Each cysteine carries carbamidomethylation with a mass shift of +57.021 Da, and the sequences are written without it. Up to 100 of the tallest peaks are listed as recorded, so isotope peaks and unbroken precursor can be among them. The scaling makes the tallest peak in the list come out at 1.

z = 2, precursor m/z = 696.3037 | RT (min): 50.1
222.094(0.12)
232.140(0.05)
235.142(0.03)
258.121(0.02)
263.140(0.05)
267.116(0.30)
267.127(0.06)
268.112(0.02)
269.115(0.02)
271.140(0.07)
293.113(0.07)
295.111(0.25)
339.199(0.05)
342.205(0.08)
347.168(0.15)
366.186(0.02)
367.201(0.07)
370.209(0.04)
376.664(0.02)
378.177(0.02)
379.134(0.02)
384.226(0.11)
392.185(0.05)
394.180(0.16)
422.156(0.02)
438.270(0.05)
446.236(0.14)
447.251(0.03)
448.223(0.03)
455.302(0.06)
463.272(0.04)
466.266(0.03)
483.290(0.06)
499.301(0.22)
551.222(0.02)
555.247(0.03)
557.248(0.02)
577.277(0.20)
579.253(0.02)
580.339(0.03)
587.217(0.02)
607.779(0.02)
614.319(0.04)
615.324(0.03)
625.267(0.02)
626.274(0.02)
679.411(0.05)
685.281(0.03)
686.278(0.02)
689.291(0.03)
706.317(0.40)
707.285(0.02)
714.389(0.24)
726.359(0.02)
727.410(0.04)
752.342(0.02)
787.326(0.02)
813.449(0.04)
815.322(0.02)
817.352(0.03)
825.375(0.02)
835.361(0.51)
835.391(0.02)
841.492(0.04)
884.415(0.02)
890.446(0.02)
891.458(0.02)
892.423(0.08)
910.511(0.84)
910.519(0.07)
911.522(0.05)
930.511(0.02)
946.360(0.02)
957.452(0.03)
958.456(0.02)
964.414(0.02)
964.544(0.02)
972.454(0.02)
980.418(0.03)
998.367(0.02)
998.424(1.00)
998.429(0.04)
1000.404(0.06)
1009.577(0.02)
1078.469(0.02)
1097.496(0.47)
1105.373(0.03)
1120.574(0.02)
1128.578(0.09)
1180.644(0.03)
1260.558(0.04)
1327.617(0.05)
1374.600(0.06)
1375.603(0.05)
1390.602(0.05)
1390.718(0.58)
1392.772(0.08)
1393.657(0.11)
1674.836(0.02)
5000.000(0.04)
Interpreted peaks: y_2 (232.140); y_3 (347.168); y_4 (446.236); y_5 (577.277); y_6 (706.317); y_7 (835.361); y_8 (998.424); y_9 (1097.496); y_10 (1260.558); b_2 (295.111); b_3 (394.180); b_4 (557.248); b_6 (815.322); b_7 (946.360); y_6-NH3 (689.291); y_7-H2O (817.352); y_8-H2O (980.418); a_2 (267.116); a_3 (366.186); internal YV-CO (235.142); internal YV (263.140); internal YE (293.113); internal YEE (422.156); internal YVYE (555.247)
Match: MYVYEEMVDGR
Assignment confidence: almost certain, 99%
Calculated mass: 1390.5897 Da
Cleavages seen: 9 of 10

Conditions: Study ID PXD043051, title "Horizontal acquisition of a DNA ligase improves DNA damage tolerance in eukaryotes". Biological source: Adineta vaga. Conditions of this sample: material: whole animal soluble protein extract. Enzyme used for proteolysis: trypsin. These spectra were measured on timsTOF Pro.